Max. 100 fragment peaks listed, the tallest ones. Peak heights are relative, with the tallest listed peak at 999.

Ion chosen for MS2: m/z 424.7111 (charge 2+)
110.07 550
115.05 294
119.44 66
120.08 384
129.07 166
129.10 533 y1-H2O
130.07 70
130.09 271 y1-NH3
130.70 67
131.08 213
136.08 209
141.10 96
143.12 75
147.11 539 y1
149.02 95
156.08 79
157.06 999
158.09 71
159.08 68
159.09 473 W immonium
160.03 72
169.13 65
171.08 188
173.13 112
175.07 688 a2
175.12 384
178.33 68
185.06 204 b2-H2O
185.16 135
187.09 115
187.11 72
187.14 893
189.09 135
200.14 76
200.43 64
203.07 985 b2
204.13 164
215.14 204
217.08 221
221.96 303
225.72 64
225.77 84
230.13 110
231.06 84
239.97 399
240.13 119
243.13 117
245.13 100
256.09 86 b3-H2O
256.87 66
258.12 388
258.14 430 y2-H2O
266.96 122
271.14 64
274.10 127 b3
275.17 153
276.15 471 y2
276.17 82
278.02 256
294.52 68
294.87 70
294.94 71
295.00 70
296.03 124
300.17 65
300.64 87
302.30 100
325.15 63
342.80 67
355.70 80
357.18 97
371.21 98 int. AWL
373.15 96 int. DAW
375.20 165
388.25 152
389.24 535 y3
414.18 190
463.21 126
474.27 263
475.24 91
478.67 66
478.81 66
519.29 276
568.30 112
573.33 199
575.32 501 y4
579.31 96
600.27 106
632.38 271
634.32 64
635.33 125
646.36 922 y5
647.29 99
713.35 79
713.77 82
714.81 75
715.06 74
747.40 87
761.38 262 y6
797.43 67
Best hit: SDAWLEK
Certainty: 99%
PTMs: none | Formula: C38H57N9O13 | Share of listed intensity explained: 36% | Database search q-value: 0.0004 | Precursor neutral mass: 847.408 Da | Order not fixed by the main ion series: none

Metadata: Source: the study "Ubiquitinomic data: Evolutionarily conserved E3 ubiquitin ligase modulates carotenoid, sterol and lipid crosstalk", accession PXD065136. Species sampled: Phaffia rhodozyma. Recorded for this sample: strain: CBS 6938; genotype: wild type; material: cells; time: 12 h culture; extract: K-ε-GG ubiquitin remnant peptide enrichment. Digestion protease: trypsin. Instrument: Q Exactive HF-X; fragmentation: HCD.